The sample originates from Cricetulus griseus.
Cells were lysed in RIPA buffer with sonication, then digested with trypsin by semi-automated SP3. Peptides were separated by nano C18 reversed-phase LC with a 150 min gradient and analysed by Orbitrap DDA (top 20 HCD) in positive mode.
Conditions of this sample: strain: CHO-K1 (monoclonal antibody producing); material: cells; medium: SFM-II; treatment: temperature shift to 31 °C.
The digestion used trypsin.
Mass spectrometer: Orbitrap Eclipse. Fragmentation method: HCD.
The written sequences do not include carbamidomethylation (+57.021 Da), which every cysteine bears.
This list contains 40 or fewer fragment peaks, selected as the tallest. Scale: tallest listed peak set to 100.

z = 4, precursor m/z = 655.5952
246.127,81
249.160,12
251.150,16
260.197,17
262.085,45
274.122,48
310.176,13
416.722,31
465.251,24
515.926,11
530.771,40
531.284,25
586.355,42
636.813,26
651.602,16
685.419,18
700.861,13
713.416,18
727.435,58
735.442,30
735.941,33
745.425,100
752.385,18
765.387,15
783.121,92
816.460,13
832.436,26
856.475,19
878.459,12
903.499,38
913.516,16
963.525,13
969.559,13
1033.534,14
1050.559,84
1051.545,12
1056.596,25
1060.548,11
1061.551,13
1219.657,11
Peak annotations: 251.150 b2, 260.197 y2, 416.722 b8++, 465.251 b9++, 530.771 b10++, 636.813 b12++, 700.861 b13++, 727.435 y7, 832.436 b8, 856.475 y8, 969.559 y9, 1056.596 y10, 1219.657 y11
ID: HLGRPDGVPMPDKYSLEPVAAELK
Confidence: 0.90
Other possibilities: none
PTMs: none
Calculated monoisotopic mass: 2618.3527 Da
Precursor error: -0.4 ppm
Cleavages seen: 11 of 23
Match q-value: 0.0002
Measured neutral mass: 2618.352 Da
Cleavage: one end was not made by the enzyme
Order not shown by the fragments: H1-L2, G3-V8, P11-D12, P18-E22, L23-K24